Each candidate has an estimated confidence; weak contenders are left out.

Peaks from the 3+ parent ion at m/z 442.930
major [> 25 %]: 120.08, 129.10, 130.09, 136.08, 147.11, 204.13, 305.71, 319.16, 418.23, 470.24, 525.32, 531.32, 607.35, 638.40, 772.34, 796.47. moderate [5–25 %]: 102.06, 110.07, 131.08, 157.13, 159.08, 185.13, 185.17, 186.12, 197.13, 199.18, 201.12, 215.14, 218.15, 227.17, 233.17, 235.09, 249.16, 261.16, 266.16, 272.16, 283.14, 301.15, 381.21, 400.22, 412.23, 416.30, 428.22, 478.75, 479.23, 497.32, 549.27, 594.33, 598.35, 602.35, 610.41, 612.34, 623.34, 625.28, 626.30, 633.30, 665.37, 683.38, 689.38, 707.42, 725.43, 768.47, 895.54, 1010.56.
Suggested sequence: IPRSALSAIVN[Deamidated]GK 99%
Share of listed intensity explained: 61%
Bonds covered: 9 of 12
From protein: Acyl-CoA synthetase short-chain family member 3, mitochondrial (ACSS3, Q9H6R3)
Residues: 650-662
Taxon: Homo sapiens
Measured neutral mass: 1325.768 Da
Peak identities:
129.10 y1-H2O
130.09 y1-NH3
131.08 int SA-CO
147.11 y1
157.13 int AL-CO
159.08 int SA
185.13 int AL
186.12 y2-H2O
201.12 int LS
204.13 y2
266.16 y5(2+)
272.16 int SAL
301.15 y3-H2O
319.16 y3
400.22 y4-H2O
412.23 int PRSA
418.23 y4
497.32 a5
525.32 b5
531.32 y5
598.35 y12-H2O(2+)
602.35 y6
607.35 y12(2+)
610.41 a6
612.34 int PRSALS
638.40 b6
689.38 y7
707.42 b7-H2O
725.43 b7
768.47 a8
796.47 b8

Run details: The sample was taken from Homo sapiens. The digesting enzyme was trypsin. Fragment ions were generated by HCD.